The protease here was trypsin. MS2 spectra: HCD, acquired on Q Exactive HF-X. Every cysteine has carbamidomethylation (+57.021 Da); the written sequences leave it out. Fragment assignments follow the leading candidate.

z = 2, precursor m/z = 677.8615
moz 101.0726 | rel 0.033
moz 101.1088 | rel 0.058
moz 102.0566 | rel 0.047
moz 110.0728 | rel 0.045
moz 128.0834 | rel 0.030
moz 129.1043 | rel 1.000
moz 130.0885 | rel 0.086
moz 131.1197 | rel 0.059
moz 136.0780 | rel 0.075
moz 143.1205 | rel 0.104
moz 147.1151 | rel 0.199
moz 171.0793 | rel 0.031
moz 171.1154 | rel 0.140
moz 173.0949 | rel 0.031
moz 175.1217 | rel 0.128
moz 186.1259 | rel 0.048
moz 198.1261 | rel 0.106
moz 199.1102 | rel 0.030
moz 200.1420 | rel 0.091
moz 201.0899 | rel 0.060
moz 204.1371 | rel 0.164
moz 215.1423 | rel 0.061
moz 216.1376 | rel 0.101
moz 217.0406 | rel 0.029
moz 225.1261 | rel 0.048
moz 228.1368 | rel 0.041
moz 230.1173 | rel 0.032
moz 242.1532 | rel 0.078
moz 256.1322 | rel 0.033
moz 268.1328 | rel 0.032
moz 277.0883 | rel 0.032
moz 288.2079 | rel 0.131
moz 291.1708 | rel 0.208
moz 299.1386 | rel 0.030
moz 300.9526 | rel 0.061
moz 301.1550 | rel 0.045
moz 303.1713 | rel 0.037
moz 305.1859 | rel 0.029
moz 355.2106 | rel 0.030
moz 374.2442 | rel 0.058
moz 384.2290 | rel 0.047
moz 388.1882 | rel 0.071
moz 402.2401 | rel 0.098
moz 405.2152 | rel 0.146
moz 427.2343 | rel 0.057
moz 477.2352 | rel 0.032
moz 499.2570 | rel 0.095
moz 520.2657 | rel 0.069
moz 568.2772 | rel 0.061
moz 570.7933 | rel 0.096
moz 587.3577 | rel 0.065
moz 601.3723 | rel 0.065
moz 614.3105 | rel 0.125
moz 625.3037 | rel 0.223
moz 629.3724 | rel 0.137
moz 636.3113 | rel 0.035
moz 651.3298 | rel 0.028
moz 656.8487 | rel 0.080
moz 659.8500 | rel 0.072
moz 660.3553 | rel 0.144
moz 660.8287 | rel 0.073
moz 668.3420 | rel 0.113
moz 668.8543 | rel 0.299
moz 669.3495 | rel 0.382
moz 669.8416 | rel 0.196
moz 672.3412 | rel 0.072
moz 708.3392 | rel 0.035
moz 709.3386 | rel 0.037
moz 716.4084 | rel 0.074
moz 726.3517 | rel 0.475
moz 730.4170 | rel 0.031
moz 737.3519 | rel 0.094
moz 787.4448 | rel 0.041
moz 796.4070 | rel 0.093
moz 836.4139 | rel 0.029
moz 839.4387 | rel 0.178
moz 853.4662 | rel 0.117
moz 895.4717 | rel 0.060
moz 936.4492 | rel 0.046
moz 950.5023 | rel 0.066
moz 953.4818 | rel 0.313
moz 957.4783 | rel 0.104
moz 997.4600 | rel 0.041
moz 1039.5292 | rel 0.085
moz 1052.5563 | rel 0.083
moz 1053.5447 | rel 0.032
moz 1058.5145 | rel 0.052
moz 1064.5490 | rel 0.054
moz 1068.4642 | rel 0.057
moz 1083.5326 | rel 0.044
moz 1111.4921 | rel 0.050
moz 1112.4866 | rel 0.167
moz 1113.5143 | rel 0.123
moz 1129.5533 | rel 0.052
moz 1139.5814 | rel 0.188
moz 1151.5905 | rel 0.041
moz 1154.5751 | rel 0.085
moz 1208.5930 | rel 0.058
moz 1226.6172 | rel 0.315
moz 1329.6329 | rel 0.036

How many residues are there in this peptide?
13 residues in total.

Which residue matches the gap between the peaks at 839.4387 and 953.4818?
Gap of 114.0431 observed, consistent with residue mass 114.0429 for asparagine (N).

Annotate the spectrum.
mz,ion
147.1151,y1 +K
204.1371,y2 +G
291.1708,y3 +S
405.2152,y4 +N
568.2772,y5 +Y
625.3037,y6 +G
726.3517,y7 +T
839.4387,y8 +I
953.4818,y9 +N
1052.5563,y10 +V
1139.5814,y11 +S
1226.6172,y12 +S
216.1376,b2 +KS
303.1713,b3 +S
402.2401,b4 +V
629.3724,b6 +NI
730.4170,b7 +T
787.4448,b8 +G
950.5023,b9 +Y
1064.5490,b10 +N
1151.5905,b11 +S
1208.5930,b12 +G
129.1043,y1-H2O
130.0885,y1-NH3
186.1259,y2-H2O
388.1882,y4-NH3
708.3392,y7-H2O
936.4492,y9-NH3
198.1261,b2-H2O
199.1102,b2-NH3
384.2290,b4-H2O
499.2570,b5-NH3
101.1088,a1
374.2442,a4
601.3723,a6
668.8543,precursor-H2O++
669.3495,precursor-NH3++
200.1420,int. NI-CO
215.1423,int. IT
228.1368,int. NI
301.1550,int. SVN
136.0780,immonium Y

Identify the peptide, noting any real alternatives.
#1 KSSVNITGYNSGK: high, 99%

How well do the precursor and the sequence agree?
theoretical_mz=677.8517; error=+14.5 ppm.

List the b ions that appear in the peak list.
b2, b3, b4, b6, b7, b8, b9, b10, b11 and b12.

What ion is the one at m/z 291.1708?
That's y3 at m/z 291.1708, in other words the last 3 residues (SGK), charge 1+.